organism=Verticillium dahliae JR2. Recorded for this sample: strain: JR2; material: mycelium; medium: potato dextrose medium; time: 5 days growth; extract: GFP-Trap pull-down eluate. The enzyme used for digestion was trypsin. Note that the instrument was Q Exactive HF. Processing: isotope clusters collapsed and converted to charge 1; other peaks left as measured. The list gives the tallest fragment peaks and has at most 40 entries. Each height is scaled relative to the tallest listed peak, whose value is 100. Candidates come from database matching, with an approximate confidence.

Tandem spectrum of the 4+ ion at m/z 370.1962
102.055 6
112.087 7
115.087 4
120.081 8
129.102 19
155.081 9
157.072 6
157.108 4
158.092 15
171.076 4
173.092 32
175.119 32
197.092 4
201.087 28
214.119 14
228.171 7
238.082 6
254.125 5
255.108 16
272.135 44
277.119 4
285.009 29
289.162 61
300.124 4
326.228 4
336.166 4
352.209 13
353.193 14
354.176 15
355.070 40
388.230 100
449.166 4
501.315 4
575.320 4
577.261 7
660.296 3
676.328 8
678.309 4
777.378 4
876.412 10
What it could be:
#1 AEVKFEGDTLVNR: 99%
Molecular formula: C64H104N18O22; Theoretical neutral mass: 1476.7573 Da; Error: -1.1 ppm; Backbone bonds with an ion: 7 of 12; Residues whose order the peaks leave open: A1-E2, V3-F5, E6-D8
Fragment ions: 102.055 [imm. E] | 112.087 [imm. R-NH3] | 120.081 [imm. F] | 157.108 [y1-H2O] | 158.092 [y1-NH3] | 173.092 [a2] | 175.119 [y1] | 201.087 [b2] | 214.119 [internal VN] | 228.171 [internal VK] | 272.135 [y2-NH3] | 277.119 [internal FE] | 289.162 [y2] | 388.230 [y3] | 449.166 [internal FEGD] | 501.315 [y4] | 575.320 [b5] | 876.412 [b8]